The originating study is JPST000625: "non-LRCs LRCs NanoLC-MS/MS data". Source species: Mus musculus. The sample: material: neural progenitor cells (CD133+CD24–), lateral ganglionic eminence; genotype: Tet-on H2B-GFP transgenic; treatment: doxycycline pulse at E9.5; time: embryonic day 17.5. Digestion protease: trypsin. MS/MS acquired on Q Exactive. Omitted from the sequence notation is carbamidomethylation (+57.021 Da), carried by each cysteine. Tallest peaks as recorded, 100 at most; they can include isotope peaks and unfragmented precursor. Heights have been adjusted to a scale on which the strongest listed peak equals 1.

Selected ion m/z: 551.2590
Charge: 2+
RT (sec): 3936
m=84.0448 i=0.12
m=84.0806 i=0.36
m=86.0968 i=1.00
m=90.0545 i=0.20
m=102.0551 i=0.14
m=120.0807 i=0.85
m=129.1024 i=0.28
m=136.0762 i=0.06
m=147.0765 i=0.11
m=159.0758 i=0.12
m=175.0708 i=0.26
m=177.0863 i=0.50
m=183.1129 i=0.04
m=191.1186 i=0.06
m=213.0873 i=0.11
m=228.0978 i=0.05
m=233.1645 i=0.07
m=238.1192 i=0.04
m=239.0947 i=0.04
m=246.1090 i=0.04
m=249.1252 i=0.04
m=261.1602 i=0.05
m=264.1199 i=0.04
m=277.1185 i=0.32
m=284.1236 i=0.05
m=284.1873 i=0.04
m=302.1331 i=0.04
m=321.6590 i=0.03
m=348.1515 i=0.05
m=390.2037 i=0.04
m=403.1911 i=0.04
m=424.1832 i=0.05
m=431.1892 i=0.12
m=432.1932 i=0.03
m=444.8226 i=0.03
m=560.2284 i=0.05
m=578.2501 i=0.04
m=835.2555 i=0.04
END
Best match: ETAFEFLSSA
Probability: 0.99
Mods: none; Elemental formula: C50H72N10O18; Theoretical neutral mass: 1100.5026 Da; Error: +0.8 ppm; Share of listed intensity explained: 79%; Backbone bonds with an ion: 5 of 9; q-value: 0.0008; Source protein: Malate dehydrogenase, cytoplasmic (Mdh1, P14152); Residues the ladder does not order: E1-A3, F4-E5, F6-L7
Annotation:
* 84.0448 = imm. E-H2O
* 86.0968 = imm. L/I
* 90.0545 = y1
* 102.0551 = a1
* 120.0807 = imm. F
* 147.0765 = internal-SS-CO
* 159.0758 = y2-H2O
* 175.0708 = internal-SS
* 177.0863 = y2
* 213.0873 = b2-H2O
* 233.1645 = internal-FL-CO
* 246.1090 = y3-H2O
* 261.1602 = internal-FL
* 264.1199 = y3
* 277.1185 = internal-FE
* 284.1236 = b3-H2O
* 302.1331 = b3
* 348.1515 = internal-AFE
* 390.2037 = internal-EFL
* 424.1832 = internal-FEF
* 431.1892 = b4-H2O
* 432.1932 = b4-H2O+i
* 560.2284 = b5-H2O
* 578.2501 = b5